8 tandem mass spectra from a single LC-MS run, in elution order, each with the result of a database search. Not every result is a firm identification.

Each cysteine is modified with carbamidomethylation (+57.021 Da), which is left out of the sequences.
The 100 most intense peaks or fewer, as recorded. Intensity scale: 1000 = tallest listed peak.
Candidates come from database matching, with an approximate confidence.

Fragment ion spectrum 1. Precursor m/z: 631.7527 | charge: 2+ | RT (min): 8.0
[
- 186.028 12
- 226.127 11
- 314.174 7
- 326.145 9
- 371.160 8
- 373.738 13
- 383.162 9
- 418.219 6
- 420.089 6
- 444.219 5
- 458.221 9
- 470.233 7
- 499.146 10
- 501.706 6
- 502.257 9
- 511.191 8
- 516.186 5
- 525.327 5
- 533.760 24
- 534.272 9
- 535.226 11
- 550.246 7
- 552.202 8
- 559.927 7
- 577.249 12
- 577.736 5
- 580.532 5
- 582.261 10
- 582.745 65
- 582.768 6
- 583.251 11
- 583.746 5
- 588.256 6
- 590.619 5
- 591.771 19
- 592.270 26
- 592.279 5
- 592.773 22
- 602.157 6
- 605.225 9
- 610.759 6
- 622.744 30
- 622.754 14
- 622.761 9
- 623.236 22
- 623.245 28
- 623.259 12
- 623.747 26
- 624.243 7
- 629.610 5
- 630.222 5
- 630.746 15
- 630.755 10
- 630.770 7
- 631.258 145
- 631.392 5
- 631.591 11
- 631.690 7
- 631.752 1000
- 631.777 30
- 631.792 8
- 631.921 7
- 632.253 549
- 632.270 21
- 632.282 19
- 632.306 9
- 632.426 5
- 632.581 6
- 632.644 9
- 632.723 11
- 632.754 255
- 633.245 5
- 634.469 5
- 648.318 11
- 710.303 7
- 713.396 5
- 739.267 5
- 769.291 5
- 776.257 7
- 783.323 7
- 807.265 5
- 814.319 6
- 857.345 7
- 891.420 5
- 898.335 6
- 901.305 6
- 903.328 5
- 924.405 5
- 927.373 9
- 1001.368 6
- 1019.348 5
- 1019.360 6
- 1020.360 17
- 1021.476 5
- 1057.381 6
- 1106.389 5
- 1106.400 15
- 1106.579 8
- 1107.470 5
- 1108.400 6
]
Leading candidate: RSPEY[Phospho]TNCR (98%)
Matched intensity: 38%
Neutral mass: 1261.491 Da
Marked peaks: 226.127 is b2-H2O, 470.233 is b4, 550.246 is y4, 622.744 is prec-H2O^2+, 623.236 is prec-NH3^2+, 631.752 is prec^2+, 776.257 is y5-NH3, 814.319 is b6, 1001.368 is y7-H2O, 1019.360 is y7, 1106.400 is y8

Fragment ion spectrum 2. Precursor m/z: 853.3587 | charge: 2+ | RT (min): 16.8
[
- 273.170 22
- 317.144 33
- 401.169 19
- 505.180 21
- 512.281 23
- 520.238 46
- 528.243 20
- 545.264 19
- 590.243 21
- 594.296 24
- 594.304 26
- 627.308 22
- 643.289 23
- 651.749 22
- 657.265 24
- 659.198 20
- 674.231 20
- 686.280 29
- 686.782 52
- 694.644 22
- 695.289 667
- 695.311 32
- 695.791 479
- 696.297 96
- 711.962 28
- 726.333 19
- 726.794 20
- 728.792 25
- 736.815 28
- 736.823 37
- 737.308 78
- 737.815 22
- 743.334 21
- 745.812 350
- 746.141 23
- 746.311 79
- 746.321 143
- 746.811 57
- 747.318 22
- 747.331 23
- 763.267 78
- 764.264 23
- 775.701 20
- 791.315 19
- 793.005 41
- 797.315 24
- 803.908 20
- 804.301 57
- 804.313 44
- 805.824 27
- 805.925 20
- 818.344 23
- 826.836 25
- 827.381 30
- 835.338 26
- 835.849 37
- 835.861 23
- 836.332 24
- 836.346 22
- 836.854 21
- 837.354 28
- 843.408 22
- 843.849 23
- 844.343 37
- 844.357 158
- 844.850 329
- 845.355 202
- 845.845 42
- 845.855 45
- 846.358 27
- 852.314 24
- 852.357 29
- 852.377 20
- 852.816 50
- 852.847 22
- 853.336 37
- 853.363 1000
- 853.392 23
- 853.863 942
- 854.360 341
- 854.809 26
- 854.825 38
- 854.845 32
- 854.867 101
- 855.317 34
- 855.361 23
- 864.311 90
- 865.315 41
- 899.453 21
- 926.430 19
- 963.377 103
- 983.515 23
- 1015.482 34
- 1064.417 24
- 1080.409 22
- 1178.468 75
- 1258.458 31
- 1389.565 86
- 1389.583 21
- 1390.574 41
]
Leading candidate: SQTPNNTVTY[Phospho]ESER (99%)
Matched intensity: 45%
Neutral mass: 1704.703 Da
Marked peaks: 317.144 is b3, 520.238 is y4, 528.243 is b5, 627.308 is internal-PNNTVT, 686.280 is y11-H2O^2+, 686.782 is y11-NH3^2+, 695.289 is y11^2+, 695.791 is y11^2+ M+1, 696.297 is y11^2+ M+2, 736.815 is y12-H2O^2+, 737.308 is y12-NH3^2+, 737.815 is y12-NH3^2+ M+1, 743.334 is b7, 745.812 is y12^2+, 746.311 is y12^2+ M+1, 746.811 is y12^2+ M+2, 747.318 is y12^2+ M+3, 763.267 is y5, 764.264 is y5 M+1, 844.357 is prec-H2O^2+, 844.850 is prec-NH3^2+, 845.355 is prec-NH3^2+ M+1, 845.855 is prec-NH3^2+ M+2, 846.358 is prec-NH3^2+ M+3, 864.311 is y6, 865.315 is y6 M+1, 926.430 is b9-NH3, 963.377 is y7, 1064.417 is y8, 1178.468 is y9, 1389.565 is y11, 1390.574 is y11 M+1

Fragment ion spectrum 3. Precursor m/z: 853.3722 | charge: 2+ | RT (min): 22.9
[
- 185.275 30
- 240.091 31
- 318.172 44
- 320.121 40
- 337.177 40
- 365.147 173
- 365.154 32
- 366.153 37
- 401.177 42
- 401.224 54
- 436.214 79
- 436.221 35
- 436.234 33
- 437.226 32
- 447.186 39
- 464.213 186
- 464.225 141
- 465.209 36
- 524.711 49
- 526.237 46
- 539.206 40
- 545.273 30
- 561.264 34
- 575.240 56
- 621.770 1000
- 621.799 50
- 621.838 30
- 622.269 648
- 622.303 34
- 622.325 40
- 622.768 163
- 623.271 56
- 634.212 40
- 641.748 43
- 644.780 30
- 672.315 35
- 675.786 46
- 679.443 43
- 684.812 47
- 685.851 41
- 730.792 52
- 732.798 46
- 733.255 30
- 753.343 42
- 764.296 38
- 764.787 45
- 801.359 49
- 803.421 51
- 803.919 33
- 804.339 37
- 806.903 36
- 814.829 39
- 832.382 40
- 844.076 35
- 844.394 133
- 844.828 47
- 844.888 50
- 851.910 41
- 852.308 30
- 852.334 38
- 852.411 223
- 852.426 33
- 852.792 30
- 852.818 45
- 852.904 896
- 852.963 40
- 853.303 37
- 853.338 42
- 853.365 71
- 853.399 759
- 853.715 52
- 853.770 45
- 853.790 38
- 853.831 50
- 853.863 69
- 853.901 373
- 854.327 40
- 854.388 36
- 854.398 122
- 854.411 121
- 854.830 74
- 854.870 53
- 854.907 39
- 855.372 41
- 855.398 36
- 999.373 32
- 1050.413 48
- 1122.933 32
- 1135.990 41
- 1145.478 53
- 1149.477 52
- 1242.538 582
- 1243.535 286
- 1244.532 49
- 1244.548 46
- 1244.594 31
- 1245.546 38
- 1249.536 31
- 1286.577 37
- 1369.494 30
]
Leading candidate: SNYVPPPETY[Phospho]TTEK (80%)
Neutral mass: 1704.730 Da
Marked peaks: 365.147 is b3, 366.153 is b3 M+1, 436.221 is a4, 447.186 is b4-NH3, 464.213 is b4, 524.711 is y8^2+, 561.264 is b5, 621.770 is y10^2+, 622.269 is y10^2+ M+1, 622.768 is y10^2+ M+2, 623.271 is y10^2+ M+3, 801.359 is y13-NH3^2+, 1145.478 is y9, 1242.538 is y10, 1243.535 is y10 M+1, 1244.532 is y10 M+2, 1244.548 is y10 M+2, 1245.546 is y10 M+3

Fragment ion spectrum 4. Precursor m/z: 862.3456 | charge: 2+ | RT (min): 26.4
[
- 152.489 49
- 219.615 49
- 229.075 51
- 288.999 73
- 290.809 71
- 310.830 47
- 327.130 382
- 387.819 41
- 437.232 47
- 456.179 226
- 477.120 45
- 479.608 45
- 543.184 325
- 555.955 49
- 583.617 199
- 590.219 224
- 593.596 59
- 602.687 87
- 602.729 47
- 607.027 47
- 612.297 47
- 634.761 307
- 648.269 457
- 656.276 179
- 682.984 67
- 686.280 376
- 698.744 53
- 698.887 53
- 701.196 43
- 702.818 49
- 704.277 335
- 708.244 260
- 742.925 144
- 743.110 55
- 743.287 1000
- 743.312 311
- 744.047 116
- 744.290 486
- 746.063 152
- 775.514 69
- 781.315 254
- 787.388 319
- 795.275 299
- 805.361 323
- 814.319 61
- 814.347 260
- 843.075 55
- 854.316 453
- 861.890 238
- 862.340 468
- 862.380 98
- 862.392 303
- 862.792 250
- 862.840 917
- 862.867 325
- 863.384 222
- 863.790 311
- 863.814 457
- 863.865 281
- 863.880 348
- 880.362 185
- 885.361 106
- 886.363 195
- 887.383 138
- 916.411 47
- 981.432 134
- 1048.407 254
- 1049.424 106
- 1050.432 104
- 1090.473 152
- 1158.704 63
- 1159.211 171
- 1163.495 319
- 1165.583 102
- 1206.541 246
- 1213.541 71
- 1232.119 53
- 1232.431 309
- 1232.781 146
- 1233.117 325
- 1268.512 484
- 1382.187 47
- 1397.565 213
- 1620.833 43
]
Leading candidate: YYEGYYAAGPGY[Phospho]GGR (90%)
Matched intensity: 23%
Neutral mass: 1722.677 Da
Marked peaks: 327.130 is b2, 456.179 is b3, 634.761 is y12^2+, 743.287 is y7, 744.290 is y7 M+1, 814.319 is y8, 862.340 is prec^2+, 885.361 is y9, 1048.407 is y10, 1268.512 is y12, 1397.565 is y13

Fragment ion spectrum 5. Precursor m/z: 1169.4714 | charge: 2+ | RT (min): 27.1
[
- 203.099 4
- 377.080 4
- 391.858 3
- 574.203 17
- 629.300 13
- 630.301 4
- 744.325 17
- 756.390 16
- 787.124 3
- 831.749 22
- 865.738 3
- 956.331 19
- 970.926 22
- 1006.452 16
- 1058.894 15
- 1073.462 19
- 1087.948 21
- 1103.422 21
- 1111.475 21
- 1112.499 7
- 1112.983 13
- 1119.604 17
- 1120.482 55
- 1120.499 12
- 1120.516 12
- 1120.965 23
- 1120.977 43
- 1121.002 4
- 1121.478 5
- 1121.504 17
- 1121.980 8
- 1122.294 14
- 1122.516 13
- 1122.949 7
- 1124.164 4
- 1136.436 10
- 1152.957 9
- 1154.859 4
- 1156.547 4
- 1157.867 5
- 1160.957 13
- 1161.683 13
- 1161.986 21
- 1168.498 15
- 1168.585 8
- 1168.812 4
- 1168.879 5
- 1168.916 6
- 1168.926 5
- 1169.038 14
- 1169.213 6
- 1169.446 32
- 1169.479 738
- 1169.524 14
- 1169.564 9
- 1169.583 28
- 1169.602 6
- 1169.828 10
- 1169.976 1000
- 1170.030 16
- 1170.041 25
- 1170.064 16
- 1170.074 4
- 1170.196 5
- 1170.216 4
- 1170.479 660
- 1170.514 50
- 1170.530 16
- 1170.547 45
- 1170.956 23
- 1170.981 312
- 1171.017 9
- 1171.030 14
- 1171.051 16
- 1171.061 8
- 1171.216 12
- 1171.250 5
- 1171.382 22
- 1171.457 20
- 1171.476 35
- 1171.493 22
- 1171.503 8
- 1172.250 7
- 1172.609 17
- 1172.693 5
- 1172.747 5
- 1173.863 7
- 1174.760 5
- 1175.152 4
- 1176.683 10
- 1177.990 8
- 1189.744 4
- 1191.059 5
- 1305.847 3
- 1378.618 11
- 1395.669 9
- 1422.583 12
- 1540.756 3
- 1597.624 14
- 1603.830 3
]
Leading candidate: RDDIEDGDS[Phospho]MISSATSDTGSAK (20%) / RDDIEDGDSMIS[Phospho]SATSDTGSAK (15%) / RDDIEDGDSMISS[Phospho]ATSDTGSAK (10%) / RDDIEDGDSMISSATS[Phospho]DTGSAK (5%)
Neutral mass: 2336.928 Da
Marked peaks under the best match: 629.300 is b5, 630.301 is b5 M+1, 744.325 is b6, 1120.482 is prec-H3PO4^2+, 1160.957 is prec-NH3^2+, 1169.479 is prec^2+, 1422.583 is y14

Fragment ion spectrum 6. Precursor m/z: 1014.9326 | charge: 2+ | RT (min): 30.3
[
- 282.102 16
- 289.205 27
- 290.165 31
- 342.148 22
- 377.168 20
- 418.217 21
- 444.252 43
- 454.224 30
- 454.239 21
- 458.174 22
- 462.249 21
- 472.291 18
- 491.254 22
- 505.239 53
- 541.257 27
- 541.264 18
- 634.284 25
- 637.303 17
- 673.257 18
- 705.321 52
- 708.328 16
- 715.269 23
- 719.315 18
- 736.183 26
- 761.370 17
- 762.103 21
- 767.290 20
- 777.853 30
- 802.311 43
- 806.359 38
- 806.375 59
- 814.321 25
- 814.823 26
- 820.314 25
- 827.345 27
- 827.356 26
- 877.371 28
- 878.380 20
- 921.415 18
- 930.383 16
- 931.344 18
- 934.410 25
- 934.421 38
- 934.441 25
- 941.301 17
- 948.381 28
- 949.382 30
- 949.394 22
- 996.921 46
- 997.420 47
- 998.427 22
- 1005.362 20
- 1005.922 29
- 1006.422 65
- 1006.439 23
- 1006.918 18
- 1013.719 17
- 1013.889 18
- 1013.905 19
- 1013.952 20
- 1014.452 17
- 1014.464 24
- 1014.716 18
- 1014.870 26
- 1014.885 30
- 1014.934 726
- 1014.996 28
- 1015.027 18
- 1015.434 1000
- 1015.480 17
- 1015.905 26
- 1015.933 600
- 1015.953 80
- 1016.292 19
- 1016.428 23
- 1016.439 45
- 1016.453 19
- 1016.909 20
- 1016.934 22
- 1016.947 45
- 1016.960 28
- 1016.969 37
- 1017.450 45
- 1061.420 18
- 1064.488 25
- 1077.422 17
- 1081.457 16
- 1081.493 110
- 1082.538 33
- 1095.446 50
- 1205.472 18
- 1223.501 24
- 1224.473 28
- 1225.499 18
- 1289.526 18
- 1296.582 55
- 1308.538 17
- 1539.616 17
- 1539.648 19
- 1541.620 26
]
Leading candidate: STSTLY[Phospho]SQFQTAESENR (99%)
Matched intensity: 64%
Neutral mass: 2027.851 Da
Marked peaks: 377.168 is b4, 505.239 is y4, 541.257 is y9^2+, 634.284 is y5, 705.321 is y6, 715.269 is b6-H2O, 802.311 is b7-H2O, 806.359 is y7, 820.314 is b7, 877.371 is y14^2+, 931.344 is b8-NH3, 934.421 is y8, 948.381 is b8, 949.382 is b8 M+1, 1005.922 is prec-H2O^2+, 1006.422 is prec-NH3^2+, 1006.918 is prec-NH3^2+ M+1, 1014.934 is prec^2+, 1015.434 is prec^2+ M+1, 1015.933 is prec^2+ M+2, 1016.428 is prec^2+ M+3, 1064.488 is y9-NH3, 1077.422 is b9-H2O, 1081.493 is y9, 1095.446 is b9, 1205.472 is b10-H2O, 1223.501 is b10, 1296.582 is y11, 1539.616 is y12

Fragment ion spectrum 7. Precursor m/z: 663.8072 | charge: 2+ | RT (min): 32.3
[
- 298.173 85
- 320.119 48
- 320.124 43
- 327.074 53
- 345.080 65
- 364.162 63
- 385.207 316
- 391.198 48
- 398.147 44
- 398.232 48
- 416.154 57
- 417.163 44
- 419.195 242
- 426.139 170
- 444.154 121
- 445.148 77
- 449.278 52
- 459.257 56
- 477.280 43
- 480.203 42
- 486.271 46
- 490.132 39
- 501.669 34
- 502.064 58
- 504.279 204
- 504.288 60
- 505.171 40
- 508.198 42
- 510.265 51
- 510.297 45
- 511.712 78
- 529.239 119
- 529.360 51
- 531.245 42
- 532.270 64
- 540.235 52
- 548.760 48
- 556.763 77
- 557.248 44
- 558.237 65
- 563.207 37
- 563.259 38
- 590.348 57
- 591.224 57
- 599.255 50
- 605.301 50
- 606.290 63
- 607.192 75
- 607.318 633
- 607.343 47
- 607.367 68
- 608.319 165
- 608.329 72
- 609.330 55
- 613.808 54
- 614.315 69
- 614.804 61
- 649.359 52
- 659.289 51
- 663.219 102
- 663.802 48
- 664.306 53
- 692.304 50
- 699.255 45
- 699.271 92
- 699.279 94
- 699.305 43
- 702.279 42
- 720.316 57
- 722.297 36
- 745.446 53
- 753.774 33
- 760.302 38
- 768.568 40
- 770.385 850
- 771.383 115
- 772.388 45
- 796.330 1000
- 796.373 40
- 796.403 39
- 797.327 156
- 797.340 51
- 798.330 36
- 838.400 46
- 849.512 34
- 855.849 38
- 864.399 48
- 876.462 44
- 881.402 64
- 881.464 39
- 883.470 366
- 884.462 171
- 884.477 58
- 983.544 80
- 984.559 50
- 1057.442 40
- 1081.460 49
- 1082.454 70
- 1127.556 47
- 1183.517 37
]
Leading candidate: Y[Phospho]TVIYPYTAR (90%)
Matched intensity: 33%
Neutral mass: 1325.600 Da
Marked peaks: 327.074 is b2-H2O, 345.080 is b2, 416.154 is a3, 426.139 is b3-H2O, 444.154 is b3, 510.265 is y4, 529.239 is a4, 557.248 is b4, 607.318 is y5, 608.319 is y5 M+1, 702.279 is b5-H2O, 770.385 is y6, 771.383 is y6 M+1, 772.388 is y6 M+2, 883.470 is y7, 884.477 is y7 M+1, 1081.460 is b8

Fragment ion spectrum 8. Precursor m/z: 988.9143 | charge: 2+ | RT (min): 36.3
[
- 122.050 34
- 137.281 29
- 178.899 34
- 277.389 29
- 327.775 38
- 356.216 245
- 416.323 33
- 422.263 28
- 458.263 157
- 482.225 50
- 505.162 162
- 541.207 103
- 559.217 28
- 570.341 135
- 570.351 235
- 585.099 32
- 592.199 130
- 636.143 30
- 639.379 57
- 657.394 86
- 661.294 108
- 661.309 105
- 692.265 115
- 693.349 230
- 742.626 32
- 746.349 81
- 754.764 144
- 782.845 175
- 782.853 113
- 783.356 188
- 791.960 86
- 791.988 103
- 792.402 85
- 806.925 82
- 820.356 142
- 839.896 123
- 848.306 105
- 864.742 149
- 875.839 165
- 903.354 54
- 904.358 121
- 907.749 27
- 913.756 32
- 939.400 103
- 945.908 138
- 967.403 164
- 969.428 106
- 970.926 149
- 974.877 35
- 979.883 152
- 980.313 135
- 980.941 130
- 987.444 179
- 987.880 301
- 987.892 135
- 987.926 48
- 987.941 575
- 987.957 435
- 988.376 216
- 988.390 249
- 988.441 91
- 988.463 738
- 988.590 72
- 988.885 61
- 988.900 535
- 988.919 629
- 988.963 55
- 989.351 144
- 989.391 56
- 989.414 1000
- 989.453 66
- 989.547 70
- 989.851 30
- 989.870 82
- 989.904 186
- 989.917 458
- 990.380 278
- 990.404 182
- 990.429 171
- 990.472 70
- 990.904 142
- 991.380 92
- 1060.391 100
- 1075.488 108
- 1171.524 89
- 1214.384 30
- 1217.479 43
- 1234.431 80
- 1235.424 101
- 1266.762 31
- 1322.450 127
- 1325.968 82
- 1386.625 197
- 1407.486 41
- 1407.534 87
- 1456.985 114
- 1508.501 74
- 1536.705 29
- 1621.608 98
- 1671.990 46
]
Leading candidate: LLELTSSY[Phospho]SPDVSDY[Phospho]K (95%)
Matched intensity: 12%
Neutral mass: 1975.814 Da
Marked peaks: 356.216 is b3, 505.162 is y3, 570.351 is b5, 592.199 is y4, 639.379 is b6-H2O, 657.394 is b6, 754.764 is y12^2+, 875.839 is y14^2+, 903.354 is y7, 969.428 is b8-H2O, 1171.524 is b10, 1407.486 is y11, 1508.501 is y12, 1621.608 is y13

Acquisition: Sample from Homo sapiens. Lysate digested with EasyPep Mini kit; phosphopeptides enriched with High-Select TiO2 kit; LC-MS/MS. Sample conditions: strain: HEK293T; material: cell lysate; extract: TiO2 phosphopeptide enrichment. The proteins were cleaved with trypsin.